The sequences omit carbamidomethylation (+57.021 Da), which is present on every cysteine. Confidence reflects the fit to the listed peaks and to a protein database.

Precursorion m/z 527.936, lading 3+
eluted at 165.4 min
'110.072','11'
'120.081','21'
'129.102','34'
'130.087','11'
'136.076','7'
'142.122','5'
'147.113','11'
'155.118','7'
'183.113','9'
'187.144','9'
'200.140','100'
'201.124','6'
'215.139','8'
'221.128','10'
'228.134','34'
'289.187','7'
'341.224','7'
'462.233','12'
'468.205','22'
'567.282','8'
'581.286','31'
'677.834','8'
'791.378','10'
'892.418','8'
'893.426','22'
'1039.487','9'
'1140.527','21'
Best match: NLLTTFTSHYDAAK (confident, 99%)
Modified residues: none
Elemental formula: C71H108N18O23
Calculated monoisotopic mass: 1580.7835 Da
Explained intensity: 81%
Protein: ABC cassette-containing protein (THAPSDRAFT_262083, B8C1A4)
Position in protein: 285-298
Measured neutral mass: 1580.786 Da
Peak assignments: 147.113 -> y1; 289.187 -> y3; 567.282 -> y5; 791.378 -> y7; 892.418 -> y8; 1039.487 -> y9; 1140.527 -> y10; 677.834 -> y12^2; 228.134 -> b2; 341.224 -> b3; 129.102 -> y1-H2O; 130.087 -> y1-NH3; 201.124 -> y2-NH3; 581.286 -> b10-NH3^2; 200.140 -> a2; 187.144 -> internal LT-CO; 215.139 -> internal LT; 110.072 -> H immonium; 120.081 -> F immonium; 136.076 -> Y immonium

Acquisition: Recorded for this sample: organism: Thalassiosira pseudonana; strain: CCMP1335; material: whole cells; treatment: zinc added (no cobalt); time: log phase; medium: EDTA-buffered trace metal seawater medium. The digesting enzyme was trypsin. Instrument | Q Exactive.